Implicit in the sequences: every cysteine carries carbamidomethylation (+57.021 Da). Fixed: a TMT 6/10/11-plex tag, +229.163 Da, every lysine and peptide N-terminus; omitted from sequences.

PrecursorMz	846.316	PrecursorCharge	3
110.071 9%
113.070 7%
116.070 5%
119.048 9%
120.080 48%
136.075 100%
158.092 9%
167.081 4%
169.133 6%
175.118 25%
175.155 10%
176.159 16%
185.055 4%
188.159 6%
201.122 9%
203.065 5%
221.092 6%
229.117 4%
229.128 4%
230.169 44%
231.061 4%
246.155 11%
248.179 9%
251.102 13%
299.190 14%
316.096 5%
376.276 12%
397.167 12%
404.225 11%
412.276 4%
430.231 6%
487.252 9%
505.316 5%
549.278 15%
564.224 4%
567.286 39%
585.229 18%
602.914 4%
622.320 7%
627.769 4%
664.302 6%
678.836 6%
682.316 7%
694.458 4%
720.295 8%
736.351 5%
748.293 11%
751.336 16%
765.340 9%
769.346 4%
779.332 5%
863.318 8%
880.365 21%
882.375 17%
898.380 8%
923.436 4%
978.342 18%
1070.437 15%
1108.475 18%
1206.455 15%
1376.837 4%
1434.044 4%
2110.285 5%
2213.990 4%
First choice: S(ph)MGYDDLDYGMMS(ph)DYGTAR [secure, 98%]
Modified residues: phosphorylation on S1 and phosphorylation on S13; Protein match: Catenin delta-1 (CTNND1, O60716); Residues: 288-306; Species: Homo sapiens; Precursor neutral mass: 2535.926 Da; Order not shown by the fragments: M2-G3, L7-D8, Y9-S13, G16-T17
Fragment ions: 136.075 [imm Y]; 158.092 [y1-NH3]; 175.118 [y1]; 201.122 [int. DL-CO]; 203.065 [int. DD-CO]; 221.092 [int. GY]; 229.117 [int. DL]; 229.128 [y2-NH3]; 230.169 [intact tag]; 231.061 [int. DD]; 246.155 [y2]; 397.167 [b1]; 404.225 [y4]; 430.231 [b2-H3PO4]; 487.252 [b3-H3PO4]; 549.278 [y5-H2O]; 567.286 [y5]; 585.229 [b3]; 664.302 [y6-H2O]; 682.316 [y6]; 720.295 [a4]; 748.293 [b4]; 751.336 [y7-H3PO4]; 765.340 [b5-H3PO4]; 863.318 [b5]; 880.365 [b6-H3PO4]; 882.375 [y8-H3PO4]; 978.342 [b6]; 1070.437 [y10-H3PO4]; 1108.475 [b8-H3PO4]; 1206.455 [b8]

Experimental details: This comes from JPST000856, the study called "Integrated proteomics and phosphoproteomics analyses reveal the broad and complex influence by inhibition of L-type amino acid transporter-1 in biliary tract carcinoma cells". Material from Homo sapiens was analysed. Protease: trypsin. The mass spectrometer used for acquisition was Q Exactive.